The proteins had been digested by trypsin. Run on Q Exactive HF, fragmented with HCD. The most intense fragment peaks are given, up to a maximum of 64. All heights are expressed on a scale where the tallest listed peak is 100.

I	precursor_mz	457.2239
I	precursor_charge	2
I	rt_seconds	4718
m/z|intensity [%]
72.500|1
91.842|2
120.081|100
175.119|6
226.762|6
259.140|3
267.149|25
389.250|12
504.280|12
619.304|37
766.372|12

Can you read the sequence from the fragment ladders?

The precursor's neutral mass is 912.433 Da, given m/z 457.2239 and charge 2+.

y series, C-terminal end first, starting from the mass of water plus a proton (19.018):
y1 175.119: +156.101 = R
y3 389.250: +214.131 = possibly L/I + T
y4 504.280: +115.030 = D
y5 619.304: +115.024 = D
y6 766.372: +147.068 = F
Difference between MH+ and the last y ion: 147.07 = F

These steps get as far as FFDD<214.131>R, leaving the gaps open.

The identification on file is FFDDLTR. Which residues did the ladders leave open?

214.131: LT, 214.132 by calculation
Peptide mass: 912.434 Da (calculated).

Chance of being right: 99%
Peak labels: F immonium at 120.081, y1 at 175.119, y2-NH3 at 259.140, a2 at 267.149, y3 at 389.250, y4 at 504.280, y5 at 619.304, y6 at 766.372